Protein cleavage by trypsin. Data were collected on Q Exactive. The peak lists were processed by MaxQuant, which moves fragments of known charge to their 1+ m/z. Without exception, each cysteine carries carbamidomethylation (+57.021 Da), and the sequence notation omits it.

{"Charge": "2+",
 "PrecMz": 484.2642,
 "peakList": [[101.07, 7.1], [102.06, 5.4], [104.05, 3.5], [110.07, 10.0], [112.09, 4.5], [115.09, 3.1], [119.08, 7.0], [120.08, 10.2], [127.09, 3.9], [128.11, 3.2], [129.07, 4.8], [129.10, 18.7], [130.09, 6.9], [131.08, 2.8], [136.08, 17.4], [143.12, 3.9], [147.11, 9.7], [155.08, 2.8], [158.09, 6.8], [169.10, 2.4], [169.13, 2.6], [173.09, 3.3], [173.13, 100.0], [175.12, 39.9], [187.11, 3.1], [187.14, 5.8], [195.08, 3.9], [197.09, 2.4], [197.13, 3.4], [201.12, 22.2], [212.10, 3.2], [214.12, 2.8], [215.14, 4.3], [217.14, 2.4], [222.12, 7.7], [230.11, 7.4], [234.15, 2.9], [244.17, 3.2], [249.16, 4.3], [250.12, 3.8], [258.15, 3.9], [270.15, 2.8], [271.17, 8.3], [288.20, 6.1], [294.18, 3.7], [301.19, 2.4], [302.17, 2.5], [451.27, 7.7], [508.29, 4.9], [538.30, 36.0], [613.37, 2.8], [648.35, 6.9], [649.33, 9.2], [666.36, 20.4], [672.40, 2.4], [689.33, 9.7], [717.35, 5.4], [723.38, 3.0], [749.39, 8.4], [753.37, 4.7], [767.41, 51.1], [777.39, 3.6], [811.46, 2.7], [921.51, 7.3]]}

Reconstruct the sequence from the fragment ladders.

In neutral form, the 2+ precursor at m/z 484.2642 has a mass of 966.514 Da.

y ions read from the C-terminal end; the starting point is water plus a proton (19.018):
y1 175.12: +156.10 = R
y2 288.20: +113.08 = L/I
y3 451.27: +163.07 = Y
y4 538.30: +87.03 = S
y5 666.36: +128.06 = Q
y6 767.41: +101.05 = T
From the final y ion to the whole peptide (MH+): 200.11 = possibly L/I + S, or T + V

Reading from the N-terminal end, the b series starts at a proton (1.007):
b2 201.12: +200.11 = possibly L/I + S, or T + V
b3 302.17: +101.05 = T

What the steps support is {200.11}TQSYLR; they leave the rest open. Mass does not tell L from I, so L stands for either.

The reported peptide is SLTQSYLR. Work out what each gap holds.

200.11 = SL (calculated 200.116)
Peptide mass: 966.513 Da (calculated).

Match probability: 99%
Marked peaks:
- imm(Q), 101.07
- imm(R-NH3), 112.09
- imm(Y), 136.08
- y1-NH3, 158.09
- a2, 173.13
- y1, 175.12
- internal LT-CO, 187.14
- internal LT-H2O, 197.13
- b2, 201.12
- internal TQ-H2O, 212.10
- internal LT, 215.14
- internal TQ, 230.11
- y2-NH3, 271.17
- y2, 288.20
- b3, 302.17
- y3, 451.27
- y4, 538.30
- y5-H2O, 648.35
- y5-NH3, 649.33
- y5, 666.36
- y6-H2O, 749.39
- y6, 767.41